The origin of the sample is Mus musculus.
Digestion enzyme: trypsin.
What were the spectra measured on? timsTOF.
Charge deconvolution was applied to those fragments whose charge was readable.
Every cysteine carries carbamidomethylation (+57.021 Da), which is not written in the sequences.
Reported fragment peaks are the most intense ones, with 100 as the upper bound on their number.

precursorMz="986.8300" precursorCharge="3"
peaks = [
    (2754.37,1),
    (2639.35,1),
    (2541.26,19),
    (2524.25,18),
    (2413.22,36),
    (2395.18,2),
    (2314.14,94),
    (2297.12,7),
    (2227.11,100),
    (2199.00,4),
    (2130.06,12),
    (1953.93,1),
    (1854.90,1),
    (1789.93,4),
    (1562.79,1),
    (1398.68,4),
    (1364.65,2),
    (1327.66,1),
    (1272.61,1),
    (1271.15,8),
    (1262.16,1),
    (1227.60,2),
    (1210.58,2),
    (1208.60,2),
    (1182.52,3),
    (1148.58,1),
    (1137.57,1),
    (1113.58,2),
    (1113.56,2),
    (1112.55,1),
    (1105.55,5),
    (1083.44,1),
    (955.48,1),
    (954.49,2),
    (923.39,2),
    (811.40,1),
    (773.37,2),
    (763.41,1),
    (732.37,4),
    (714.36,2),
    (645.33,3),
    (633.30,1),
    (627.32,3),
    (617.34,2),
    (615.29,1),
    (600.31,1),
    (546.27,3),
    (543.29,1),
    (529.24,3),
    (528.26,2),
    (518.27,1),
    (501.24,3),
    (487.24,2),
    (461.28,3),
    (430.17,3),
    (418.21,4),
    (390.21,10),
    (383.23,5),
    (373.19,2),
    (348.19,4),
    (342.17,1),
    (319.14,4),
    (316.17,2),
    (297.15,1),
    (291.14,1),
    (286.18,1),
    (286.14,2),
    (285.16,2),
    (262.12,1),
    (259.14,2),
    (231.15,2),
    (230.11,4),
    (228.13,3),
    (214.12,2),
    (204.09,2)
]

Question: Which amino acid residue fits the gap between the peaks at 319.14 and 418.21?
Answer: A residue mass of 99.07, that of valine (V), matches the observed gap of 99.07.

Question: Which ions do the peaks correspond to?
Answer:
773.37,y5
1113.56,y8
1227.60,y9
1364.65,y10
1562.79,y12
1789.93,y14
2130.06,y17
2227.11,y18
2314.14,y19
2413.22,y20
2541.26,y21
1271.15,y21^2
2754.37,y24
262.12,b3
319.14,b4
418.21,b5
546.27,b6
645.33,b7
732.37,b8
1210.58,y9-17
1105.55,y18-17^2
2297.12,y19-17
1148.58,y19-18^2
2395.18,y20-18
2524.25,y21-17
528.26,b6-18
529.24,b6-17
627.32,b7-18
714.36,b8-18
811.40,b9-18
291.14,a4
390.21,a5
518.27,a6
617.34,a7
214.12,int GGV
228.13,int VQ
285.16,int GVQ
342.17,int GGVQ

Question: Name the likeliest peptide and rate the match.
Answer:
1) GFGGVQVSPPNENIVVHNPSRPWWER | 99%

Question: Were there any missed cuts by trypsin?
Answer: Zero.

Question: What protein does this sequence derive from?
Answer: alpha-amylase (Q61297), residues 51 to 76.

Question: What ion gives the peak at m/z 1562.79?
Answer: m/z 1562.79 is labelled y12, which refers to the last 12 residues (VVHNPSRPWWER), charge 1+.